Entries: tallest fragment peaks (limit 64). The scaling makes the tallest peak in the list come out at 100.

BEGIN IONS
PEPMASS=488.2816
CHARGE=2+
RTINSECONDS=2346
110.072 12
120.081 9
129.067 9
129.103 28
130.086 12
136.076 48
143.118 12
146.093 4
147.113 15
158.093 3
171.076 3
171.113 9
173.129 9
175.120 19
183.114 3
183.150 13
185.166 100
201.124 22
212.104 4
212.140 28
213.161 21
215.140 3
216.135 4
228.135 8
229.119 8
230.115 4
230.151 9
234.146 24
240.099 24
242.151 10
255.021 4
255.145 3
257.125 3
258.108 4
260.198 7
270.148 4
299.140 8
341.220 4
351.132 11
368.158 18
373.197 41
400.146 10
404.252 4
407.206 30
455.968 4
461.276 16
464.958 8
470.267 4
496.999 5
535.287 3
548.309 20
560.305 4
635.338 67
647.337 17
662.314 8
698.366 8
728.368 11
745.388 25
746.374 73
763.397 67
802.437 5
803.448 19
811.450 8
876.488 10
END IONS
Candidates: {"VIQSSGGLSK": "almost certain, 99%"}
PTMs: none; Formula: C41H74N12O15; Calculated mass: 974.5397 Da; Share of listed intensity explained: 60%; Protein: Stress-70 protein, mitochondrial (HSPA9, P38646); Organism: Homo sapiens; Neutral mass: 974.549 Da; Residues whose order the peaks leave open: G7-L8
Ion assignments: y1 at 147.113, y2 at 234.146, y4 at 404.252, y5 at 461.276, y6 at 548.309, y7 at 635.338, y8 at 763.397, y9 at 876.488, b2 at 213.161, b3 at 341.220, y1-H2O at 129.103, y1-NH3 at 130.086, y2-H2O at 216.135, y8-H2O at 745.388, y8-NH3 at 746.374, y8-H2O 2+ at 373.197, a2 at 185.166, int GL-CO at 143.118, int GL at 171.113, int LS-CO at 173.129, int LS-H2O at 183.114, int LS at 201.124, int GGL at 228.135, int IQ at 242.151

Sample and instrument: The sample was taken from Homo sapiens. Fragmentation mode: HCD.